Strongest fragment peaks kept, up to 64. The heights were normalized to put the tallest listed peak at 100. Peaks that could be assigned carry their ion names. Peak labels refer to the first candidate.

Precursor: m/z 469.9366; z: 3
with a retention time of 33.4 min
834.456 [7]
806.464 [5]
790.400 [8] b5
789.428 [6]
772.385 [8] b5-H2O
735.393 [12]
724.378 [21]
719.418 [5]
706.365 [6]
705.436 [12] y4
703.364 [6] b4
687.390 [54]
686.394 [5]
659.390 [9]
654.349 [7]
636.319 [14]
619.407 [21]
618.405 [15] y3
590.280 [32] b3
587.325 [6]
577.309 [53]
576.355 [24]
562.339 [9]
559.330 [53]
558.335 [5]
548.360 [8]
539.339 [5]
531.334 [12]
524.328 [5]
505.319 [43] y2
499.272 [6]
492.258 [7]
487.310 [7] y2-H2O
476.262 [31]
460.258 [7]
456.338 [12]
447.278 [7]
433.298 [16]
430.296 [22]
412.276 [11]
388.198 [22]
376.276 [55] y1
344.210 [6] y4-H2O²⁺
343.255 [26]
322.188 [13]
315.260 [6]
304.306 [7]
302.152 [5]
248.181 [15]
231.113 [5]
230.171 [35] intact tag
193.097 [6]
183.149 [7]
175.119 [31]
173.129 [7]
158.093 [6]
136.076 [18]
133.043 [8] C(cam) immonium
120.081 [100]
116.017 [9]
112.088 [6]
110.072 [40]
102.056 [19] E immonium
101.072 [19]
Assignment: (tmt)-EAC(cam)ISLEK(tmt)
How sure: very strong, 99%
Modifications: a TMT 6/10/11-plex tag on the N-terminus, carbamidomethylation on C3 and a TMT 6/10/11-plex tag on K8; Theoretical neutral mass: 1406.7845 Da; Precursor error: +2.5 ppm; Source protein: Protein argonaute-3 (Ago3, F1LUS2); Protein positions: 697-704; Organism: Rattus norvegicus; Measured neutral mass: 1406.788 Da; Stretches of unproven order: E1-C3

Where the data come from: organism=Rattus norvegicus. Sample details: material: adenohypophysis; multiplexed conditions: negative control and GnRH (gonadorelin) treated. The digestion used trypsin. Peptides were fragmented with HCD and the spectra were recorded on Q Exactive HF.